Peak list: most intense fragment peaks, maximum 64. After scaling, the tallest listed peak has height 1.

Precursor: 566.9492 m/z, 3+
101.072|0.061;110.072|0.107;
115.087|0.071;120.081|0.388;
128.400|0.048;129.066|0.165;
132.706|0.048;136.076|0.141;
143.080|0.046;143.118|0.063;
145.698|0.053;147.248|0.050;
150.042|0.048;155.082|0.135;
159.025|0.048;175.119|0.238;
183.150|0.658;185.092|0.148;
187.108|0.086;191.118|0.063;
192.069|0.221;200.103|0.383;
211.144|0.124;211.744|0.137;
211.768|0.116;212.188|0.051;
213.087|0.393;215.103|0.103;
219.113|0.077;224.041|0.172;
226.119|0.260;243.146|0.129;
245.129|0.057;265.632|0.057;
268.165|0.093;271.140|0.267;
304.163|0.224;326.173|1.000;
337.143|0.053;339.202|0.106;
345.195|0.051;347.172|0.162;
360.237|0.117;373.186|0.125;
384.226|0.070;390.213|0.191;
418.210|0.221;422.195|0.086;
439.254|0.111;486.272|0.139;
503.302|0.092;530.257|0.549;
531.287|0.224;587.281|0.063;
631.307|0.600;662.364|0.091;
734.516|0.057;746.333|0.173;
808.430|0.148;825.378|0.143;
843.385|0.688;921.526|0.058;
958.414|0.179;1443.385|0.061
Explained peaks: 175.119 y1 +R; 304.163 y2 +E; 530.257 y4 +PE; 265.632 y4++; 631.307 y5 +T; 746.333 y6 +D; 843.385 y7 +P; 422.195 y7++; 958.414 y8 +D; 129.066 b2 +AG; 200.103 b3 +A; 271.140 b4 +A; 418.210 b5 +F; 531.287 b6 +L; 825.378 y7-H2O; 101.072 a2; 243.146 a4; 390.213 a5; 503.302 a6; 115.087 int(AA-CO); 143.080 int(AA); 183.150 int(LP-CO); 185.092 int(DP-CO); 191.118 int(AF-CO); 211.144 int(LP); 213.087 int(DP); 219.113 int(AF); 326.173 int(PID); 347.172 int(GAAF); 439.254 int(LPID); 120.081 imm(F)
Proposed sequence: AGAAFLPIDPDTPEER - 0.99
Theoretical neutral mass: 1697.8261 Da
Mass error: -0.2 ppm
Matched intensity: 71%
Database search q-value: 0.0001
From protein: Surfactin synthase subunit 2 (srfAB, Q04747)
Location: 1569-1584
Species: Bacillus subtilis
Order taken from the database: A1-G2, P7-I8, P13-E14

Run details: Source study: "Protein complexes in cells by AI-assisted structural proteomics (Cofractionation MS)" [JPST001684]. The material is from Bacillus subtilis subsp. subtilis str. 168. The sample: strain: 168. Protease used: trypsin. The instrument was Q Exactive.